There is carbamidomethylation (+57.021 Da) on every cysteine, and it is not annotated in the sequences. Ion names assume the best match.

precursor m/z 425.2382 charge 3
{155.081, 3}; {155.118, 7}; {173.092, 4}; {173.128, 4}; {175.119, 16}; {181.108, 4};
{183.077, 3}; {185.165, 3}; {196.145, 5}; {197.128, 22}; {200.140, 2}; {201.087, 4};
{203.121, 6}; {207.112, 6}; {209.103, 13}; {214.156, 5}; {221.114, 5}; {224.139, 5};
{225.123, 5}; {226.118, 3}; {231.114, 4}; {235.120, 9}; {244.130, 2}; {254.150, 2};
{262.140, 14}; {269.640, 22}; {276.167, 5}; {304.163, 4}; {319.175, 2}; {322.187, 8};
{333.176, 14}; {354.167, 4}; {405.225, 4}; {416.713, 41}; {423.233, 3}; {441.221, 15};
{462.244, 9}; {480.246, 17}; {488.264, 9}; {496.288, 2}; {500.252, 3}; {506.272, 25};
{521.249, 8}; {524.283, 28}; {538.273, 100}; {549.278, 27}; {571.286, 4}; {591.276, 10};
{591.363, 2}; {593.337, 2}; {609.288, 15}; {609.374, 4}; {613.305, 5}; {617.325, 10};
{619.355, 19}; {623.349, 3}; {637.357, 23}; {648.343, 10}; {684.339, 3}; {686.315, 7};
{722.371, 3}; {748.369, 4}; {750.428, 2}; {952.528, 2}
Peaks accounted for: 175.119 (y1 +R), 304.163 (y2 +E), 441.221 (y3 +H), 221.114 (y3^2), 538.273 (y4 +P), 269.640 (y4^2), 319.175 (y5^2 +V), 750.428 (y6 +I), 952.528 (y8 +TT), 209.103 (b2 +HA), 322.187 (b3 +I), 423.233 (b4 +T), 524.283 (b5 +T), 521.249 (y4-17), 405.225 (b4-18), 506.272 (b5-18), 619.355 (b6-18), 181.108 (a2), 496.288 (a5), 637.357 (prec^2), 197.128 (int. VP), 235.120 (int. PH)
Candidates, best first:
1. HAITTIVPHER (99%)
Modified residues: none
Formula: C56H92N18O16
Calculated monoisotopic mass: 1272.6939 Da
Share of listed intensity explained: 53%
Taxon: Aquifex aeolicus
Observed mass: 1272.693 Da
Stretches of unproven order: H1-A2

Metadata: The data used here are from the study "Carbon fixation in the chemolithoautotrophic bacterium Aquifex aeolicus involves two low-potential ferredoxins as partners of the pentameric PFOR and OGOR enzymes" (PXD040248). The sample comes from Aquifex aeolicus. Sample details: strain: VF5; material: cells; medium: SME mineral medium with H2/CO2 and thiosulfate; time: late exponential phase; extract: soluble fraction. Cleaved with trypsin. For these measurements the instrument was Q Exactive and fragmentation was done by HCD.